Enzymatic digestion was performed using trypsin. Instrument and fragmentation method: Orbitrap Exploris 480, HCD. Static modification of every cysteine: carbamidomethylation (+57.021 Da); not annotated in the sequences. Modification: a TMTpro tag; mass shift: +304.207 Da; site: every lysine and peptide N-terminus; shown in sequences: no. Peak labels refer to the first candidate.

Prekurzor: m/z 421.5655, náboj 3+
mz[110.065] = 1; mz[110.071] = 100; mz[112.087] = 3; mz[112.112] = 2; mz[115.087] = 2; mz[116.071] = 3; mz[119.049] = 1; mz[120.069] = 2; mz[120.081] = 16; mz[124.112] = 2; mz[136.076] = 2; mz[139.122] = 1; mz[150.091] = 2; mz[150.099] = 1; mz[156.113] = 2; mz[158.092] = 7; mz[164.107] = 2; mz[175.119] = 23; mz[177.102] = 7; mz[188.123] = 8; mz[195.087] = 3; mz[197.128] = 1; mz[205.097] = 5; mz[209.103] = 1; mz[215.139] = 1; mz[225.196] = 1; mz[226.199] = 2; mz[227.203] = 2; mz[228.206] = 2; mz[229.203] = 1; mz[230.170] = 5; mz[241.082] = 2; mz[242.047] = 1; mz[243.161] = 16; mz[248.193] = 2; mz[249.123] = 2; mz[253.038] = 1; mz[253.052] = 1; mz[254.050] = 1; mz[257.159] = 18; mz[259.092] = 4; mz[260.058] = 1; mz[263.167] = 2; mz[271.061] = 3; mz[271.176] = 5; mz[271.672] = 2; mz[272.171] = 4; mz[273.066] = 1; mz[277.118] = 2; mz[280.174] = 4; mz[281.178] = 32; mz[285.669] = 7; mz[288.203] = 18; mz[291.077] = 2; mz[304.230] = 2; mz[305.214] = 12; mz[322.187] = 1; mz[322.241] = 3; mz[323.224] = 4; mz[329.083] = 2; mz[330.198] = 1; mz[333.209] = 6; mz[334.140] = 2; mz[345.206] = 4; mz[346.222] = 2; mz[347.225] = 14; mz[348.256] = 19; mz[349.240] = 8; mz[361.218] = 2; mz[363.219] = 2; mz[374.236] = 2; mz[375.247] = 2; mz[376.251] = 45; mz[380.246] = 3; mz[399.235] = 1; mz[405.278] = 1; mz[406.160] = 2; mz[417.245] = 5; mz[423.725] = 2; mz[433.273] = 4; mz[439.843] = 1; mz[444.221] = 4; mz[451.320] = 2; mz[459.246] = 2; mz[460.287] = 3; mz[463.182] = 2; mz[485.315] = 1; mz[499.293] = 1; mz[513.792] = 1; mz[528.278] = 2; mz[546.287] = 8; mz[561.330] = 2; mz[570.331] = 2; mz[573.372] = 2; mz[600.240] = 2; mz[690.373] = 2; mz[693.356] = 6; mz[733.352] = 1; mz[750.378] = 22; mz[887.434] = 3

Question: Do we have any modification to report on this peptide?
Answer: No.

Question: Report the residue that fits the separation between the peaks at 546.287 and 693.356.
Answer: With a residue mass of 147.068, phenylalanine (F) matches the gap of 147.069.

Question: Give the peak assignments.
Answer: imm H (110.07), b1 (376.25), y1 (175.12), y6 (750.38), a1 (348.26), y2 (288.20), b2(2+) (257.16), imm F (120.08), intact tag (305.21), y4 (546.29), y1-17 (158.09), b3(2+) (285.67), internal GF-28 (177.10), y5 (693.36), y2-17 (271.18), y3 (417.25), internal GF (205.10), y7(2+) (444.22), internal EE (259.09), y7 (887.43), imm R-17 (112.09), internal HG (195.09), internal GFEE (463.18), b3 (570.33), internal GFE (334.14), y4-18 (528.28), b5(2+) (423.73), internal FE-28 (249.12), internal EE-18 (241.08), internal FE (277.12), internal FEE (406.16), a2 (485.32), y6-17 (733.35), y3-18 (399.24)

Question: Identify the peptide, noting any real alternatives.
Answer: AHGFEEIR [high, 99%]